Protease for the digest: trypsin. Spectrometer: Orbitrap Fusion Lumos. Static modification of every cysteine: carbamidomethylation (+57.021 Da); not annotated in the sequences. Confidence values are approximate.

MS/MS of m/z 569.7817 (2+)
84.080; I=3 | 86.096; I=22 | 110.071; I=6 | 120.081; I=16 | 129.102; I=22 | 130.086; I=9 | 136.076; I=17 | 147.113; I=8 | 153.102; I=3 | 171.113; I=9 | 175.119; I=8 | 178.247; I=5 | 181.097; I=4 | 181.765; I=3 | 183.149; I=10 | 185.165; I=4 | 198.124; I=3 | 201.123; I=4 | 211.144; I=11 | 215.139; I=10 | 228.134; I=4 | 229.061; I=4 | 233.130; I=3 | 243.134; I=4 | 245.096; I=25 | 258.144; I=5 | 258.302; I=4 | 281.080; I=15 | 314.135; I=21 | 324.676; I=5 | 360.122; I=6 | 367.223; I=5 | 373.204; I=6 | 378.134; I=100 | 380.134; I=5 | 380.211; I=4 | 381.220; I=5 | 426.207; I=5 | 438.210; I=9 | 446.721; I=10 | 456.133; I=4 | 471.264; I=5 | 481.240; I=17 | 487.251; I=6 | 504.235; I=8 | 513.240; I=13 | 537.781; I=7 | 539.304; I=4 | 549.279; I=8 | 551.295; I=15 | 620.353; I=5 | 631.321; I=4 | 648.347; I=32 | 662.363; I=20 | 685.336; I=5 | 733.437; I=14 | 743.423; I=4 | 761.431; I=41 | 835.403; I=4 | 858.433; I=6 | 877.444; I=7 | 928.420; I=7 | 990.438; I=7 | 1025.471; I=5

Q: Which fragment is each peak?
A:
* 378.13 = y(3)
* 761.43 = b(7)
* 648.35 = int. PLSHNV
* 245.10 = int. PM(ox)
* 86.10 = immonium L/I
* 314.14 = y(3)-CH4SO
* 662.36 = b(6)
* 481.24 = y(9)-CH4SO++
* 281.08 = y(2)
* 733.44 = a(7)
* 513.24 = y(9)++
* 211.14 = b(2)
* 183.15 = a(2)
* 438.21 = int. SHNV
* 549.28 = int. PLSHN
* 504.24 = y(9)-H2O++
* 928.42 = y(8)
* 537.78 = p-CH4SO++
* 360.12 = y(3)-H2O
* 110.07 = immonium H
* 381.22 = b(7)++
* 1025.47 = y(9)
* 743.42 = b(7)-H2O
* 201.12 = int. LS

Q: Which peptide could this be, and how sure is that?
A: {"LPLSHNVPM(ox)D": 0.99}

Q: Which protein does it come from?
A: Aminopeptidase (CTM62_00280, A0A2D3L420), residues 234 to 243 (not unique: other genes encoding it, 5).

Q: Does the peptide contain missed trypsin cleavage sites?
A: Missed sites: 0.

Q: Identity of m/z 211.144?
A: The identity of the m/z 211.144 peak is b(2): the first 2 residues (LP), charge 1+.

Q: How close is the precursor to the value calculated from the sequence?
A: The calculated m/z comes out at 569.7817, for an error of 0.0 ppm.